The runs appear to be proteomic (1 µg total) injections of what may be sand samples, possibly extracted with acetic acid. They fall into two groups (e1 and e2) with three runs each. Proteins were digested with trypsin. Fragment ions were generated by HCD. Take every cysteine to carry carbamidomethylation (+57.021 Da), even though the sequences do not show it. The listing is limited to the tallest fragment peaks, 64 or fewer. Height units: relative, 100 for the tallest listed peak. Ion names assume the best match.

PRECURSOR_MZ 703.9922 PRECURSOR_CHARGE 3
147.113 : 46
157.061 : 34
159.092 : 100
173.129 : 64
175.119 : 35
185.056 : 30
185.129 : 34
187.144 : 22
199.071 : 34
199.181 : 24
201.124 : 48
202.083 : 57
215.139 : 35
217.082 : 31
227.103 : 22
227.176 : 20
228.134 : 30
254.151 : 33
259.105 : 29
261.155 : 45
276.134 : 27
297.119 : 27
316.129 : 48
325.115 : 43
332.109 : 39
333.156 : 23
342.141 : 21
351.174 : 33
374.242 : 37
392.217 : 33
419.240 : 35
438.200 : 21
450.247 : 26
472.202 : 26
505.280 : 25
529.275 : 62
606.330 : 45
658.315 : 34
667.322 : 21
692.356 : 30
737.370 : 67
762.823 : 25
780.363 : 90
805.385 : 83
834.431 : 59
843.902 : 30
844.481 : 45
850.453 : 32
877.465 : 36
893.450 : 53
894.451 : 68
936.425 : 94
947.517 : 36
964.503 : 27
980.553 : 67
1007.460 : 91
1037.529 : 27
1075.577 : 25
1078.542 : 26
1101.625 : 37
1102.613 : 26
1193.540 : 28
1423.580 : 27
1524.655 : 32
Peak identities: 147.113: y1 +K | 392.217: y4 +TGS | 529.275: y5 +H | 658.315: y6 +E | 805.385: y7 +F | 936.425: y8 +M | 1007.460: y9 +A | 1193.540: y10 +W | 1423.580: y12 +DD | 1524.655: y13 +T | 762.823: y13 2+ | 202.083: b2 +SN | 259.105: b3 +G | 185.056: b2-NH3 | 342.141: b4-H2O | 332.109: TDD internal | 159.092: imm. W
Suggested sequence: SNGTLLTDDWAMFEHTGSK, probability 99%
Elemental formula: C91H136N24O32S
Monoisotopic mass: 2108.9473 Da
Bond coverage: 12 of 18
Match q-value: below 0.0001
Further peaks fit a co-eluting peptide: ESLNNLMTMLNK (2+), giving 217.082: b2 | 261.155: y2 | 374.242: y3 | 505.280: y4 | 606.330: y5 | 737.370: y6 | 850.453: y7 | 1078.542: y9